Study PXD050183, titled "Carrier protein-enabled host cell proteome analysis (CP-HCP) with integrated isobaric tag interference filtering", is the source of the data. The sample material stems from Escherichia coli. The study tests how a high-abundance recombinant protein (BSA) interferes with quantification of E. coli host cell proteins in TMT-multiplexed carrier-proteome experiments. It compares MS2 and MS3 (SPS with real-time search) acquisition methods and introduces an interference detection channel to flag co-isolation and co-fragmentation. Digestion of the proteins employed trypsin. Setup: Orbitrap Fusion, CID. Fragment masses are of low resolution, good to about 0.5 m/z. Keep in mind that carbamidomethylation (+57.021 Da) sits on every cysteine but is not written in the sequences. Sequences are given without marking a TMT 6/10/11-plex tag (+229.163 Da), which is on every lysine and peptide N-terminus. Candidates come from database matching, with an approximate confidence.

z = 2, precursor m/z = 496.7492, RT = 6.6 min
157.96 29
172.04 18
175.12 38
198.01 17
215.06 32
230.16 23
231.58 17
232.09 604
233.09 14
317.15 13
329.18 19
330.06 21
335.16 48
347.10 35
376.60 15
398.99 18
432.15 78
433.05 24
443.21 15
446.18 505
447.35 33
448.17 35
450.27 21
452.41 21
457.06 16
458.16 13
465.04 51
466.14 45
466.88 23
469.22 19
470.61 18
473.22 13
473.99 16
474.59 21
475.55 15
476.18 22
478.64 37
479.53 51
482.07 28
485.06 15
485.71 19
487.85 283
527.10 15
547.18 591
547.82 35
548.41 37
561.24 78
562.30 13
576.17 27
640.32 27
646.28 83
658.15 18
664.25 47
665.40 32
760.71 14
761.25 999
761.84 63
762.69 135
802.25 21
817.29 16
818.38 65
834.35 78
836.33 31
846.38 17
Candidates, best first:
1. SDDVN(deam)GR (secure, 99%)
Theoretical neutral mass: 991.4773 Da | Mass error: +6.5 ppm | Bond coverage: 5 of 6 | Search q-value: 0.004 | Protein: DNA-directed RNA polymerase subunit beta (rpoB, P0A8V4)
Peak assignments: 175.12 is y1 | 232.09 is y2 | 347.10 is y3 | 446.18 is y4 | 561.24 is y5 | 432.15 is b2 | 547.18 is b3 | 646.28 is b4 | 761.25 is b5 | 818.38 is b6 | 157.96 is y1-NH3 | 215.06 is y2-NH3 | 487.85 is precursor-H2O^2+ | 433.05 is b2 isotope | 447.35 is y4 isotope | 562.30 is y5 isotope